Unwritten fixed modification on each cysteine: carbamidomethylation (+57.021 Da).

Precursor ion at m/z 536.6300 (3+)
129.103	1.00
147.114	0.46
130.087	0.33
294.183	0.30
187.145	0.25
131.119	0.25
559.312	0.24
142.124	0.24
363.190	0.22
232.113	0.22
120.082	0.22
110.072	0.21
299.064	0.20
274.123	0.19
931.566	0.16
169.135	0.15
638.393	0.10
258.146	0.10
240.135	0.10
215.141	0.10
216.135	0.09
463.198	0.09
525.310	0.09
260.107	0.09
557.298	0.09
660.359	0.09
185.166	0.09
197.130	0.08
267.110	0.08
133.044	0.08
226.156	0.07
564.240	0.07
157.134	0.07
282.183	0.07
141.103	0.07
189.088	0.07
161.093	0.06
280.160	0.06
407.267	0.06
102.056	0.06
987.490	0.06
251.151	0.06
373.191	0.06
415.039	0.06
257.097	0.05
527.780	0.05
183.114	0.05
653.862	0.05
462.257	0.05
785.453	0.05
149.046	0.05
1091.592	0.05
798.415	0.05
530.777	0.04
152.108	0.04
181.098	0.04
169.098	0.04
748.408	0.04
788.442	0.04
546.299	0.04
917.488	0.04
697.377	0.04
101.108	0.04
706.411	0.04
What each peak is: 147.114 -> y1 +K; 294.183 -> y2 +F; 407.267 -> y3 +I; 706.411 -> y6 +EAV; 931.566 -> y8 +PK; 1091.592 -> y9 +C; 546.299 -> y9++; 653.862 -> y11++ +SK; 697.377 -> y12++ +S; 215.141 -> b2 +IT; 129.103 -> y1-H2O; 130.087 -> y1-NH3; 197.130 -> b2-H2O; 187.145 -> a2; 463.198 -> internal SSKC; 101.108 -> imm. K; 102.056 -> imm. E; 120.082 -> imm. F; 133.044 -> imm. C(cam)
Proposed sequence: ITSSKCPKEAVIFK - confident
Modifications: only the fixed ones
Explained intensity: 45%
Taxon: Homo sapiens

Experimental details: Species sampled: Homo sapiens. Primary human umbilical vein endothelial cells (HUVECs) were inflammatory stimulated, and their secretome was profiled by shotgun proteomics to find induced cytokines and chemokines. These candidates were then used to build a targeted MRM assay. This dataset holds the shotgun runs of supernatants from interleukin-1 beta stimulated cells. Cell culture supernatants (secretome) of IL-1beta stimulated HUVECs were digested and analysed by shotgun LC-MS/MS on a Q Exactive orbitrap. The sample: strain: HUVEC (primary human umbilical vein endothelial cells); material: cell culture supernatant (secretome); treatment: interleukin-1 beta; method: shotgun LC-MS/MS, Q Exactive. Proteolysis: trypsin. Fragment ions were generated by HCD.